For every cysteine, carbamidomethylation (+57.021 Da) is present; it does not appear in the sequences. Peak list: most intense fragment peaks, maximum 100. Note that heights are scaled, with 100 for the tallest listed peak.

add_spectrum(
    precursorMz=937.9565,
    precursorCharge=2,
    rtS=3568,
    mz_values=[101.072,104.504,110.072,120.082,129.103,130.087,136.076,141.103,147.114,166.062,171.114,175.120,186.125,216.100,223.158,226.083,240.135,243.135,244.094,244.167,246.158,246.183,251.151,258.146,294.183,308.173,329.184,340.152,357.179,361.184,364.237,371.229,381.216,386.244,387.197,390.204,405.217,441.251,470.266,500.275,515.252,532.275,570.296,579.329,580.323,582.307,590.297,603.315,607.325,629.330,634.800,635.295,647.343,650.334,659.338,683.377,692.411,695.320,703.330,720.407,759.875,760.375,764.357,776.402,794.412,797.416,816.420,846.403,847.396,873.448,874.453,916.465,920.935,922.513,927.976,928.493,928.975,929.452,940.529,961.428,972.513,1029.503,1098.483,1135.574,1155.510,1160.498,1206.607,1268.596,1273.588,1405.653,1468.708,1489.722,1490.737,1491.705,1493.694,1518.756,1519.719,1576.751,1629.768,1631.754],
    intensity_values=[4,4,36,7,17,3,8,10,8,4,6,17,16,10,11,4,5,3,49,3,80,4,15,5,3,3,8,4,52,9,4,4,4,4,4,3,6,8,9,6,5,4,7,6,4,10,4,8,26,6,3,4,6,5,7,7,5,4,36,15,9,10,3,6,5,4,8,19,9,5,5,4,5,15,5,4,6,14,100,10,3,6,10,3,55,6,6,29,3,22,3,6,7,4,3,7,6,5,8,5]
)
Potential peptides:
1. NEIIHLGHDNELEDAR - 0.99
Modified residues: none
Calculated monoisotopic mass: 1873.8919 Da
Protein match: NAD(+) diphosphatase (CAALFM_C602410WA, A0A1D8PPW7)
Species: Candida albicans
Measured neutral mass: 1873.898 Da
Order not fixed by the main ion series: N1-E2, N10-E11, L12-E13
Annotated peaks: 110.072 (imm H), 171.114 (int. LG), 175.120 (y1), 216.100 (a2), 223.158 (int. IH-CO), 226.083 (b2-H2O), 243.135 (int. EI), 244.094 (b2), 246.158 (y2), 251.151 (int. IH), 308.173 (int. HLG), 329.184 (a3), 340.152 (b3-NH3), 357.179 (b3), 361.184 (y3), 364.237 (int. IIH), 470.266 (b4), 579.329 (a5), 590.297 (b5-NH3), 603.315 (y5), 607.325 (b5), 634.800 (y11(2+)), 692.411 (a6), 703.330 (y12(2+)), 720.407 (b6), 759.875 (y13(2+)), 760.375 (y13(2+) isotope), 816.420 (y14(2+)), 846.403 (y7), 929.452 (parent-NH3(2+)), 961.428 (y8), 1098.483 (y9), 1155.510 (y10), 1268.596 (y11), 1405.653 (y12), 1518.756 (y13), 1629.768 (b14)

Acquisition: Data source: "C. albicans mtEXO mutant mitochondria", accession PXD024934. The analysed material came from Candida albicans. Recorded for this sample: material: isolated mitochondria; extract: FASP trypsin digest. Cleavage enzyme: trypsin. How were the spectra acquired? On LTQ Orbitrap Elite, using HCD.